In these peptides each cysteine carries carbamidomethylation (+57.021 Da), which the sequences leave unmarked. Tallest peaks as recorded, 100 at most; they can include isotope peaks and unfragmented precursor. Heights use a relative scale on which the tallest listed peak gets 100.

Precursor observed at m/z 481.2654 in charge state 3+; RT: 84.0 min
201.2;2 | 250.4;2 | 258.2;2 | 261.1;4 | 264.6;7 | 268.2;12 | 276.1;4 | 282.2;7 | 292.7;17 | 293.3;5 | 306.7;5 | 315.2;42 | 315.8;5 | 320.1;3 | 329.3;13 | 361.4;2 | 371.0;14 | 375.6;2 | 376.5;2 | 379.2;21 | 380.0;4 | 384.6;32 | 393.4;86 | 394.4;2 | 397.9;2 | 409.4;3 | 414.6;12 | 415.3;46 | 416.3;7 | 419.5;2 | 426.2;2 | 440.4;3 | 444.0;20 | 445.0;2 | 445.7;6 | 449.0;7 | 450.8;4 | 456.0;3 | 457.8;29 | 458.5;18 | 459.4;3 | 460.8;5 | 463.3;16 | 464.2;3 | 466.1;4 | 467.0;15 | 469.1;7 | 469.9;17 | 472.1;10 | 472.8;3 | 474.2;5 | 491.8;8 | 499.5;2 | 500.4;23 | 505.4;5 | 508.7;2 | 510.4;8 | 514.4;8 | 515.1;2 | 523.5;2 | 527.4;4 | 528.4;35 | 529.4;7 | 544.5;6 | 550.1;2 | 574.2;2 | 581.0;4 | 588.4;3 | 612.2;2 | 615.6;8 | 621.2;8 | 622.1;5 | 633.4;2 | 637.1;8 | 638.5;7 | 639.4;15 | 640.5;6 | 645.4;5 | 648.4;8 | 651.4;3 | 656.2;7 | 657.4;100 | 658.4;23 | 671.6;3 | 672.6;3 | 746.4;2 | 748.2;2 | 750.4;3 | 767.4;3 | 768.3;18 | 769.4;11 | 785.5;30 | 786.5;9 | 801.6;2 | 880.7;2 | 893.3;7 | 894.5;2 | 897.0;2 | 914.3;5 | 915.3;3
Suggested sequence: FK[+6.0201]DIFQEIFDK[+6.0201] (0.99)
Mods: a heavy SILAC label on K2 and a heavy SILAC label on K11 | Mass error: +3.6 ppm | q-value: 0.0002 | Order not shown by the fragments: F1-K2, D3-I4, F5-E7, D10-K11
Interpreted peaks: [(268.2, "y2"), (415.3, "y3"), (528.4, "y4"), (467.0, "y7(2+)"), (282.2, "b2"), (510.4, "b4"), (379.2, "b3-H2O"), (329.3, "y5(2+) or b5(2+)"), (393.4, "y6(2+) or b6(2+)"), (457.8, "b7(2+) or y7-H2O(2+)"), (514.4, "b8(2+) or y8-H2O(2+)"), (657.4, "y5 or b5"), (785.5, "y6 or b6"), (416.3, "y3 isotope"), (529.4, "y4 isotope")]

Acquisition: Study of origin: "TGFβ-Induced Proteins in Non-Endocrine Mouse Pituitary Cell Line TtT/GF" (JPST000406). This sample is of Mus musculus origin. Sample details: strain: TtT/GF; material: cultured cells; silac mix: vehicle (light) and TGFβ (heavy); fraction: fraction 5. Proteins were cut into peptides with trypsin. Instrument used: LTQ Orbitrap. MS2 resolution: low (0.5 m/z tolerance).